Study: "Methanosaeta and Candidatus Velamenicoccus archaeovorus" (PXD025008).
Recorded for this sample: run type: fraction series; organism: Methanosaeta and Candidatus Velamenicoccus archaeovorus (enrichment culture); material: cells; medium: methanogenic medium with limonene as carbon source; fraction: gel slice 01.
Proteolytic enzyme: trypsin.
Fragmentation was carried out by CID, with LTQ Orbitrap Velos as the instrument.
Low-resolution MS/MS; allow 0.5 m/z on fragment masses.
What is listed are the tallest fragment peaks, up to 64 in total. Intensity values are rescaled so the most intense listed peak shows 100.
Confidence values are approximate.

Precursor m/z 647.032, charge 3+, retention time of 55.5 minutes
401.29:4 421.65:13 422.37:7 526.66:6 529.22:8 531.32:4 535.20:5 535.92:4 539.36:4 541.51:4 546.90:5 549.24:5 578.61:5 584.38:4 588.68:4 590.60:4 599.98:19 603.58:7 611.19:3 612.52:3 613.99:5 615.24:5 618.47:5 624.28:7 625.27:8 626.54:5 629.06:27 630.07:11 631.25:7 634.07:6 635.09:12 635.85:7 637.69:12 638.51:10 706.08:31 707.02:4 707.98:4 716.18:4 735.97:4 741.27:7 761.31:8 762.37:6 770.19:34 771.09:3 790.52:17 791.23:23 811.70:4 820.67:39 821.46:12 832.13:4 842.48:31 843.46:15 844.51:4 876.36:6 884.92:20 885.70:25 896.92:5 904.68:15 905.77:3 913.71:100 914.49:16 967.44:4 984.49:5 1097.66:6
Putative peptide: IGETQIVENIPTDIIRK
Conf.: 99%
Modified residues: none | Theoretical neutral mass: 1938.0786 Da | Cleavages seen: 8 of 16 | Residues the ladder does not order: Q5-V7, E8-N9, P11-R16
Peaks accounted for: b4 (401.29); y7^2+ (421.65); b5 or y4 (529.22); y10^2+ (599.98); b6-18 (624.28); b6-17 (625.27); y12^2+ or b13^2+ (706.08); b7 (741.27); y13^2+ (770.19); y14^2+ (820.67); y7 (842.48); y7 M+1 (843.46); y15^2+ (884.92); b16^2+ (896.92); y16-18^2+ (904.68); y16^2+ (913.71); b9 (984.49); b10 (1097.66)